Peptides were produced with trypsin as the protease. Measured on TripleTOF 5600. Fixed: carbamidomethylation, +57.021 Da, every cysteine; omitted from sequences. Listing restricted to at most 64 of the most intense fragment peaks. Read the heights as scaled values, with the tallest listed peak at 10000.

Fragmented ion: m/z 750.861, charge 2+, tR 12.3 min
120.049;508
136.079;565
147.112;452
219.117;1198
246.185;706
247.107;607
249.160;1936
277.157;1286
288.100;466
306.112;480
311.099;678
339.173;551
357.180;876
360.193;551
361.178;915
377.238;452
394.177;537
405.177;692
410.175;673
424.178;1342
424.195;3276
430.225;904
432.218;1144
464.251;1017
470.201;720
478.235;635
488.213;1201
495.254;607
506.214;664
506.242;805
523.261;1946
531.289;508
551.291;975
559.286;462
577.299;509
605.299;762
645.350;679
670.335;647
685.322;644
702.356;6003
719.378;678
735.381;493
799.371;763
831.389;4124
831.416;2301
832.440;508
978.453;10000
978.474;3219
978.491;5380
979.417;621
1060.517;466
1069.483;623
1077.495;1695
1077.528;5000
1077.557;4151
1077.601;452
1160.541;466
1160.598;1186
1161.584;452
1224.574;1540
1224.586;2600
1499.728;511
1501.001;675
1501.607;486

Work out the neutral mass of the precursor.
(m/z − 1.00728) × 2 = 1499.707 Da.

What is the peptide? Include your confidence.
LYM(+15.99)VFEGNVAGER
P(correct): 0.99

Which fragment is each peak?
249.16 is a(2); 277.16 is b(2); 357.18 is int(VAGE); 360.19 is b(3)-CH4SO; 361.18 is y(3); 410.18 is int(YM(+15.99)V); 424.20 is b(3); 432.22 is y(4); 523.26 is b(4); 531.29 is y(5); 670.34 is b(5); 685.32 is y(7)-NH3; 702.36 is y(7); 799.37 is b(6); 831.39 is y(8); 978.47 is y(9); 1060.52 is y(10)-NH3; 1069.48 is b(9); 1077.53 is y(10); 1224.57 is y(11)